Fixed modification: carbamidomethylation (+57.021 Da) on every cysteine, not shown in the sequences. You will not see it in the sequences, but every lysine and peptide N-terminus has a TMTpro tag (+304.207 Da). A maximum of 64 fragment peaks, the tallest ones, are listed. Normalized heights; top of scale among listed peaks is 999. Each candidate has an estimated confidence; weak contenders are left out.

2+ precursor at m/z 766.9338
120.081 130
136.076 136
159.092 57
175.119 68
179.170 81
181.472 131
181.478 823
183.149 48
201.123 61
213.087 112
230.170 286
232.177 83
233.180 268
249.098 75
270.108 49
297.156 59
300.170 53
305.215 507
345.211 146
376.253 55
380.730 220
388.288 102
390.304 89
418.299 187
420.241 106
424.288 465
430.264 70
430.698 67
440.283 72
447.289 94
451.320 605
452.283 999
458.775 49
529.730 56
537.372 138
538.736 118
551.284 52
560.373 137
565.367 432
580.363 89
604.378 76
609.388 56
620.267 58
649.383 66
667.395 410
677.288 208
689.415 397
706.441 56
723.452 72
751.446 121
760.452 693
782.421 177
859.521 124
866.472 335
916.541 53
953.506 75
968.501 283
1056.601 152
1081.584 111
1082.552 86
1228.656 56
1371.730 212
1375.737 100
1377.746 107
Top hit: IFWDSEK, likely
Precursor neutral mass: 1531.853 Da
Fragment assignments: immonium F 120.081 | immonium W 159.092 | tag ion 305.215 | a1 390.304 | b1 418.299 | y1 451.320 | a2 537.372 | b2 565.367 | y2 580.363 | y3-H2O 649.383 | y3 667.395 | a3 723.452 | b3 751.446 | y4 782.421 | b4 866.472 | b5 953.506 | y5 968.501 | b6 1082.552
Apparently also in the isolation window: AALEAVGGTVVLE, charge 2, m/z 766.95; its peaks: b2 447.289 | b3 560.373 | b4 689.415 | b5 760.452 | b6 859.521 | b7 916.541

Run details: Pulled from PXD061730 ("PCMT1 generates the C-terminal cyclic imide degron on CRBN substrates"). The study's record names Homo sapiens and Mus musculus. Sample details: run type: fraction series; material: hippocampus; tmt channels: wild type and Crbn knockout mice (4 each); fraction: 4. Enzyme used for proteolysis: trypsin. MS instrument: Orbitrap Eclipse | fragmentation: HCD.